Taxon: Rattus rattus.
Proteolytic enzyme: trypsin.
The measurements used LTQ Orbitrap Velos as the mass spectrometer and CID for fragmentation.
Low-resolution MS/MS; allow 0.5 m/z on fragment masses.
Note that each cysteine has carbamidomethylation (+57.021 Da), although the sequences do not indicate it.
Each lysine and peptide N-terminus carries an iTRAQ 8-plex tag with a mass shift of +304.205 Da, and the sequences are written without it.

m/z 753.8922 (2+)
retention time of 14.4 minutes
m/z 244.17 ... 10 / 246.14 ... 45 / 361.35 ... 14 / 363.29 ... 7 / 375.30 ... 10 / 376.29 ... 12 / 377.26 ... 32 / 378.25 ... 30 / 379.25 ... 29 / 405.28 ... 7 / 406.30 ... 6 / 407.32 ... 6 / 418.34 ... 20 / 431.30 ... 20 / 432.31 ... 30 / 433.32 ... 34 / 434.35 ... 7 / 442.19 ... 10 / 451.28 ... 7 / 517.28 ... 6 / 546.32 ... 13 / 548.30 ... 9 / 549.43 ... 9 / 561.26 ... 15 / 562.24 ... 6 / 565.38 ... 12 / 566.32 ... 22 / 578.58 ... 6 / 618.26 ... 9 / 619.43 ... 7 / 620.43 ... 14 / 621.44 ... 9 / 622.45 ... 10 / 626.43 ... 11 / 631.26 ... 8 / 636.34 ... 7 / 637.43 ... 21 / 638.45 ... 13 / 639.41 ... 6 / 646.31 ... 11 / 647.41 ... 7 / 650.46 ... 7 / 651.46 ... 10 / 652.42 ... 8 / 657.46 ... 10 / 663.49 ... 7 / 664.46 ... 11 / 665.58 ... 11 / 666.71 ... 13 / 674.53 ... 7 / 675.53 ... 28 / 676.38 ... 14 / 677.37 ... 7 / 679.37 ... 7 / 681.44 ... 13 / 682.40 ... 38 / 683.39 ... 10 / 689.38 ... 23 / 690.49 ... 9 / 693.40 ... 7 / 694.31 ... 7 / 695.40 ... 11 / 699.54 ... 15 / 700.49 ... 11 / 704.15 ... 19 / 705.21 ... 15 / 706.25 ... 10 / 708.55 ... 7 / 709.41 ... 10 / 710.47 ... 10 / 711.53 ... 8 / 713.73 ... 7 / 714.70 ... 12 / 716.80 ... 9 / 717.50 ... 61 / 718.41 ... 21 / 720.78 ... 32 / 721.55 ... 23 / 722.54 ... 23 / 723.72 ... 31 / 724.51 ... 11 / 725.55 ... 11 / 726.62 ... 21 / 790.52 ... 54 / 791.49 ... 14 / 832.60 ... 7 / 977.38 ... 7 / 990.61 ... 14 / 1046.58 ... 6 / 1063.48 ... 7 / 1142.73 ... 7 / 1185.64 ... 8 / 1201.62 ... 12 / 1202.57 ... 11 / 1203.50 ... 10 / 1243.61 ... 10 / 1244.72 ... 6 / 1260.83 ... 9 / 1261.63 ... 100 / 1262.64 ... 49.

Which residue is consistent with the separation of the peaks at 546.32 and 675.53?
That is a gap of 129.21, so it matches glutamate (E) (residue mass 129.04).

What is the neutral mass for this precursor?
1505.770 Da, where the mass equals 2 times (m/z − 1.00728).

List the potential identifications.
LQEDAERDAR
How sure: 99%

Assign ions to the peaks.
y2 at 246.14 | y3 at 361.35 | b1 at 418.34 | y4 at 517.28 | b2 at 546.32 | y5 at 646.31 | b3-18 at 657.46 | b3 at 675.53 | b3 isotope at 676.38 | y6 at 717.50 | y6 isotope at 718.41 | b4 at 790.52 | b4 isotope at 791.49 | y7 at 832.60 | b6 at 990.61 | b8-18 at 1243.61 | b8 at 1261.63 | b8 isotope at 1262.64

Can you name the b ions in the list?
b1, b2, b3, b4, b6 and b8.

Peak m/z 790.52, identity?
The ion observed at m/z 790.52 is b4. It represents the first 4 residues (LQED), charge 1+.

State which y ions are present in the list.
y2, y3, y4, y5, y6 and y7.